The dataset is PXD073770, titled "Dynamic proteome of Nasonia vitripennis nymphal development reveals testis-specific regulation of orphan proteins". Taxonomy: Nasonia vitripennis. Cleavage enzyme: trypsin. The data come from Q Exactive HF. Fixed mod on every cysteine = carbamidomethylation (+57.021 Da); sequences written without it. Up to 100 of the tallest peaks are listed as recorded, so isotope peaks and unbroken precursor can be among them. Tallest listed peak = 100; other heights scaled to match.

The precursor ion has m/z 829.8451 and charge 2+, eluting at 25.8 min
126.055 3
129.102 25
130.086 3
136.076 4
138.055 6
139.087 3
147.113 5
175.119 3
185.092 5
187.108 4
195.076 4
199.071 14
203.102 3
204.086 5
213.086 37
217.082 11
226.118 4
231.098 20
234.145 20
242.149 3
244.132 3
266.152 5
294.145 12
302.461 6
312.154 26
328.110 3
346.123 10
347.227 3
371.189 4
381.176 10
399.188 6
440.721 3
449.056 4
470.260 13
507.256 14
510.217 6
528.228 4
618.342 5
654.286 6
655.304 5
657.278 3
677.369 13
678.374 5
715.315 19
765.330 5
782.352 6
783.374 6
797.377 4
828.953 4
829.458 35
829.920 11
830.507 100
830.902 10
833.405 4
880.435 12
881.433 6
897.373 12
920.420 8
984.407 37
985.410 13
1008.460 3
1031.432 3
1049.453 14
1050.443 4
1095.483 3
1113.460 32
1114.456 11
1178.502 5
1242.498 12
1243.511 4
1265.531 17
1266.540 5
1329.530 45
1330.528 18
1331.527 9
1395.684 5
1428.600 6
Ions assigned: 147.113 [y1], 234.145 [y2], 347.227 [y3], 507.256 [y4], 654.286 [y5], 782.352 [y6], 897.373 [y7], 984.407 [y8], 1113.460 [y9], 1242.498 [y10], 1329.530 [y11], 1428.600 [y12], 765.330 [y13++], 231.098 [b2], 129.102 [y1-H2O], 130.086 [y1-NH3], 1049.453 [y9-CH4SO], 1178.502 [y10-CH4SO], 1265.531 [y11-CH4SO], 213.086 [b2-H2O], 312.154 [b3-H2O], 399.188 [b4-H2O], 528.228 [b5-H2O], 657.278 [b6-H2O], 203.102 [a2], 187.108 [internal-VS], 199.071 [internal-SE-H2O], 217.082 [internal-SE], 346.123 [internal-SEE], 985.410 [y8 isotope], 1114.456 [y9 isotope], 1243.511 [y10 isotope], 1266.540 [y11-CH4SO isotope], 1330.528 [y11 isotope], 1331.527 [y11 2nd isotope]
Shortlist: {"ETVSEESDQM[+15.9949]CLSK": 0.99}
Modifications: oxidation on M10
Chemical formula: C64H107N17O30S2
Calculated monoisotopic mass: 1657.6811 Da
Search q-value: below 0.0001
Protein match: Tr-type G domain-containing protein (A0A7M7G7I0)
Taxon: Nasonia vitripennis
Order taken from the database: none